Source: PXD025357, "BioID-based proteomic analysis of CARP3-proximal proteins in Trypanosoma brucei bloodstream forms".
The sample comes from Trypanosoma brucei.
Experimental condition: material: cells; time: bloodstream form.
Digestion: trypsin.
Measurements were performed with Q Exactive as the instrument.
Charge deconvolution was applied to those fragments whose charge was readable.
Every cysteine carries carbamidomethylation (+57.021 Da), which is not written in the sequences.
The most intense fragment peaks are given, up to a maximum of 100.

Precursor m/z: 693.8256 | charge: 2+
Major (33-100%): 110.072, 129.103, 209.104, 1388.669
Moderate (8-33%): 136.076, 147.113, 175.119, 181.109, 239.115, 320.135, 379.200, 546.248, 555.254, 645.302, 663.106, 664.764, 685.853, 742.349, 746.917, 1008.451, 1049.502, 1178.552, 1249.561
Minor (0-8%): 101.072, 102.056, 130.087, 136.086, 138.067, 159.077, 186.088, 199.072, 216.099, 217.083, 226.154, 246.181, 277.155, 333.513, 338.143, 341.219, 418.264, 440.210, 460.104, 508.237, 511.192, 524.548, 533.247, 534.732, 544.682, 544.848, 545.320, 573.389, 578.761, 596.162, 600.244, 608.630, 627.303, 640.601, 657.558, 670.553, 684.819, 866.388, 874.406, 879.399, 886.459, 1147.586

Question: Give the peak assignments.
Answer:
- 110.072: immonium H
- 209.104: b2
- 129.103: y1-H2O
- 181.109: a2
- 147.113: y1
- 1008.451: b9
- 379.200: y3
- 1178.552: y10
- 645.302: y5
- 320.135: b3-H2O
- 742.349: b7
- 1049.502: y9
- 555.254: b10^2
- 546.248: b10-H2O^2
- 627.303: y5-H2O
- 684.819: prec-H2O^2
- 130.087: y1-NH3
- 440.210: b8^2
- 338.143: b3
- 874.406: y7-NH3
- 102.056: immonium E
- 159.077: internal-GT
- 508.237: y4
- 879.399: b8

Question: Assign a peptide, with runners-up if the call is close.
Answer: HAEGTFVHETMK, 0.99

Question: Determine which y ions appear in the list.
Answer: y1, y3, y4, y5, y9 and y10.

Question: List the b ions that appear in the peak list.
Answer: b2, b3, b7, b8, b9 and b10.

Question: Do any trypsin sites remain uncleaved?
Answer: Zero.

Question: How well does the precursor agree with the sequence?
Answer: Error in ppm: -2.3 (calculated m/z 693.8272).